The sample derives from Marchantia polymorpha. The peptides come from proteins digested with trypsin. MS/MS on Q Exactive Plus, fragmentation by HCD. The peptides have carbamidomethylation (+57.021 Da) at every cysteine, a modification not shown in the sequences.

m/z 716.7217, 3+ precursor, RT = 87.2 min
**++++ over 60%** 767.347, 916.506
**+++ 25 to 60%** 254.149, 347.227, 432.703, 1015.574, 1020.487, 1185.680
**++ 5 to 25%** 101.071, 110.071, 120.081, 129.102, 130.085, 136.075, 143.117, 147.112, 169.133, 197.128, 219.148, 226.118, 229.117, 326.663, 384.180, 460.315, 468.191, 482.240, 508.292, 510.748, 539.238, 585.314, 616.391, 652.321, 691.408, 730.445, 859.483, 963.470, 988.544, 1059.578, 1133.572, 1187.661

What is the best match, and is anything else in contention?
HGAMAALDPVGLVGENGVISLK [99%]

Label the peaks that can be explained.
767.35 = b8, 916.51 = y9, 1020.49 = b11, 432.70 = b9 2+, 1015.57 = y10, 254.15 = internal-PVG, 1185.68 = y12, 347.23 = y3, 510.75 = b11 2+, 539.24 = b6, 169.13 = internal-PV-CO, 652.32 = b7, 147.11 = y1, 1133.57 = b12, 460.32 = y4, 730.45 = y7, 859.48 = y8, 129.10 = y1-H2O, 963.47 = b10, 110.07 = Imm-H, 326.66 = b7 2+, 197.13 = internal-PV, 482.24 = b10 2+, 384.18 = b8 2+, 229.12 = internal-LD, 130.09 = y1-NH3, 691.41 = y14 2+, 508.29 = y10 2+

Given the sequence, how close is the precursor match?
By calculation the m/z is 716.7209, which means an error of +1.1 ppm.

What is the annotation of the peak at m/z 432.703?
The ion at m/z 432.703 is b9 2+, corresponding to the first 9 residues (HGAMAALDP), charge 2+.

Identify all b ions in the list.
b6, b7, b8, b9, b10, b11 and b12.